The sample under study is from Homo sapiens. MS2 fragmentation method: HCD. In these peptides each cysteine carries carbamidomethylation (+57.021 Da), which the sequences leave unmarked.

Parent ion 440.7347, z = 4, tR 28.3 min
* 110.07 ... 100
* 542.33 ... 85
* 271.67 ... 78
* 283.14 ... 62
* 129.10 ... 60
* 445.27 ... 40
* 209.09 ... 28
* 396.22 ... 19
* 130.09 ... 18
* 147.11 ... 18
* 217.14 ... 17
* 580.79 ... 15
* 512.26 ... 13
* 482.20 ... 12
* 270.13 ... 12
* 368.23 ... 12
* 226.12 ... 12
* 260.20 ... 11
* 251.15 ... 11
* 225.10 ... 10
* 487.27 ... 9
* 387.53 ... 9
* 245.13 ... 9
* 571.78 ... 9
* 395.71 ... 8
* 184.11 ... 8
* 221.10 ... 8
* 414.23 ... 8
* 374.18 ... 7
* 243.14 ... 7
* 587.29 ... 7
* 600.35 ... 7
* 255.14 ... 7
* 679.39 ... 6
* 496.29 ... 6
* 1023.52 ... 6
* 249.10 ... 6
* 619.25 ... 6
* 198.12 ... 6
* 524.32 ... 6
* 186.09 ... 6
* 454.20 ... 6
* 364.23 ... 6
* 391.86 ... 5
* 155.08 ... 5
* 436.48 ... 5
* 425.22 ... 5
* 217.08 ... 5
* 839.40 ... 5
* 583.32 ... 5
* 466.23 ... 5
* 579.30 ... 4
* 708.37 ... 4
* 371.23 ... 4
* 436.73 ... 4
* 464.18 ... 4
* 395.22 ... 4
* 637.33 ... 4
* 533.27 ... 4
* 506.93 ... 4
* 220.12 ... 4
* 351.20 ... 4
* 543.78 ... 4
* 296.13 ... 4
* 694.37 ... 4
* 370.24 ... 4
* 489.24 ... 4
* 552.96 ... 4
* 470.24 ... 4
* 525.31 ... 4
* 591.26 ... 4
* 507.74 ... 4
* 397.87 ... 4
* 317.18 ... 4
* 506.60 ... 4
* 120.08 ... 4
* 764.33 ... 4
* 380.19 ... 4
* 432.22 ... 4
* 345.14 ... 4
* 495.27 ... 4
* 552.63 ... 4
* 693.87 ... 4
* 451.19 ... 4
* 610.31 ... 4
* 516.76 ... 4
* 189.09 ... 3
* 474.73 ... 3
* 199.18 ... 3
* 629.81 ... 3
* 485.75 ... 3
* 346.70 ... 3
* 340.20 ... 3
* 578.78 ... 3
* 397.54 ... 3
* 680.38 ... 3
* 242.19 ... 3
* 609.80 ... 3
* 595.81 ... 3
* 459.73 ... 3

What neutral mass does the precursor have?
1758.910 Da, the result of (m/z minus 1.00728) times 4.

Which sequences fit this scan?
(+43.01)-AKMLLHSEQHPGQLK (firm, 99%)

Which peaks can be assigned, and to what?
| m/z | ion |
|---|---|
| 110.07 | Imm-H |
| 129.10 | y1-H2O |
| 130.09 | y1-NH3 |
| 147.11 | y1 |
| 155.08 | int PG |
| 186.09 | int GQ |
| 189.09 | int SE-CO |
| 217.08 | int SE |
| 217.14 | int ML-CO |
| 226.12 | b2-NH3 |
| 242.19 | y2-H2O |
| 243.14 | b2 |
| 245.13 | int ML |
| 251.15 | int LH |
| 260.20 | y2 |
| 271.67 | y5^2 |
| 283.14 | int PGQ |
| 340.20 | y6^2 |
| 345.14 | int SEQ |
| 364.23 | int LLH |
| 370.24 | y3-H2O |
| 371.23 | y3-NH3 |
| 374.18 | b3 |
| 387.53 | y10^3 |
| 395.71 | y7-NH3^2 |
| 396.22 | int PGQL |
| 425.22 | y11^3 |
| 436.48 | parent-NH3^4 |
| 436.73 | parent-NH3^4 iso1 |
| 445.27 | y4 |
| 470.24 | b4-NH3 |
| 482.20 | int HSEQ |
| 487.27 | b4 |
| 495.27 | int MLLH |
| 506.60 | y13^3 |
| 506.93 | y13^3 iso1 |
| 512.26 | y9^2 |
| 542.33 | y5 |
| 571.78 | y10-H2O^2 |
| 580.79 | y10^2 |
| 583.32 | b5-NH3 |
| 600.35 | b5 |
| 609.80 | b10^2 |
| 610.31 | b10^2 iso1 |
| 637.33 | y11^2 |
| 679.39 | y6 |
| 693.87 | y12^2 |
| 694.37 | y12^2 iso1 |
| 1023.52 | y9 |